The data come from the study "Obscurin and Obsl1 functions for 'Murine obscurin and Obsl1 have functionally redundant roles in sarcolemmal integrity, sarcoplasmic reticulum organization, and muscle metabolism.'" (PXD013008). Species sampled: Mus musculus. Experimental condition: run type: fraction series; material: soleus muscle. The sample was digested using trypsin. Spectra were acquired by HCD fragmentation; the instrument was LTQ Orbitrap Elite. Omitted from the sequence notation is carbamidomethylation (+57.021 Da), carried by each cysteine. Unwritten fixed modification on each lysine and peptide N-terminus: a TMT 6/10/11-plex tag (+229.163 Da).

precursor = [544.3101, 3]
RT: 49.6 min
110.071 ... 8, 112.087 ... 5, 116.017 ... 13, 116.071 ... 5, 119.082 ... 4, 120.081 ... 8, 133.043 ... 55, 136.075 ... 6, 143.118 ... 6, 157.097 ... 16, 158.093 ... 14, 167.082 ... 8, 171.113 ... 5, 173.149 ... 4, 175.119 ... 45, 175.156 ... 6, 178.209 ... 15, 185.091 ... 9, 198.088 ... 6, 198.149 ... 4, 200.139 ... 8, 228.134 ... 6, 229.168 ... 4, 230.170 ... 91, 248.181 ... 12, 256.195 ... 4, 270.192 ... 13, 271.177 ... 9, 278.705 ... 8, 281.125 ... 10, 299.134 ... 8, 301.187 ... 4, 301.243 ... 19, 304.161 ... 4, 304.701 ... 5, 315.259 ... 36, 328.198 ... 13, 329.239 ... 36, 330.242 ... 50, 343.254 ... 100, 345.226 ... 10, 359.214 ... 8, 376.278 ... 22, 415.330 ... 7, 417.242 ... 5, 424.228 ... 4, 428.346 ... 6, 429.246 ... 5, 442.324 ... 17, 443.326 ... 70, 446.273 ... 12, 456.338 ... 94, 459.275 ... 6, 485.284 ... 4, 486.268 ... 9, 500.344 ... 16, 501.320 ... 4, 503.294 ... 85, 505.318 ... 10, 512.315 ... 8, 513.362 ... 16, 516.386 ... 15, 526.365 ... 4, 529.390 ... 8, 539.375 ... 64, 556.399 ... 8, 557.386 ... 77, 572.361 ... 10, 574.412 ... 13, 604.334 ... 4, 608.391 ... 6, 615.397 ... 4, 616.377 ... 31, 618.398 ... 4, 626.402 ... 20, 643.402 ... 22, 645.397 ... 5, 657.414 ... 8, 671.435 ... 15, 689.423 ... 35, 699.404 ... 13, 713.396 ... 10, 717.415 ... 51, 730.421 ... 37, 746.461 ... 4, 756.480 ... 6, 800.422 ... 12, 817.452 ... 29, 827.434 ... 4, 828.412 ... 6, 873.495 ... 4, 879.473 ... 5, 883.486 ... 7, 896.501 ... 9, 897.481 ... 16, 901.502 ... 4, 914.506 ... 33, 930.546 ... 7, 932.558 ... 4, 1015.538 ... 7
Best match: ILTCPSNLGTGLR
Match probability: 99%
Elemental formula: C67[13C]4H124N19[15N]O21S; Monoisotopic mass: 1629.9075 Da; Precursor error: +0.6 ppm; Bonds covered: 11 of 12; Measured neutral mass: 1629.908 Da
Explained peaks:
* 343.25 = b1
* 456.34 = b2
* 230.17 = intact tag
* 503.29 = y5
* 557.39 = b3
* 539.38 = b3-H2O
* 133.04 = immonium C(cam)
* 717.42 = b4
* 175.12 = y1
* 730.42 = y7
* 315.26 = a1
* 689.42 = a4
* 914.51 = y9
* 616.38 = y6
* 817.45 = y8
* 897.48 = y9-NH3
* 157.10 = int PS-CO
* 158.09 = y1-NH3
* 328.20 = y3-NH3
* 270.19 = y2-H2O
* 699.40 = b4-H2O
* 800.42 = y8-NH3
* 446.27 = y4
* 345.23 = y3
* 713.40 = y7-NH3
* 281.13 = int PSN-H2O
* 486.27 = y5-NH3
* 896.50 = y9-H2O
* 271.18 = y2-NH3
* 185.09 = int PS
* 299.13 = int PSN
* 529.39 = a3
* 167.08 = int PS-H2O
* 200.14 = int NL-CO
* 883.49 = b6-H2O
* 1015.54 = b7
* 143.12 = int LG-CO
* 428.35 = a2
* 228.13 = int NL
* 171.11 = int LG
* 429.25 = y4-NH3
* 112.09 = immonium R-NH3
* 485.28 = y5-H2O
* 901.50 = b6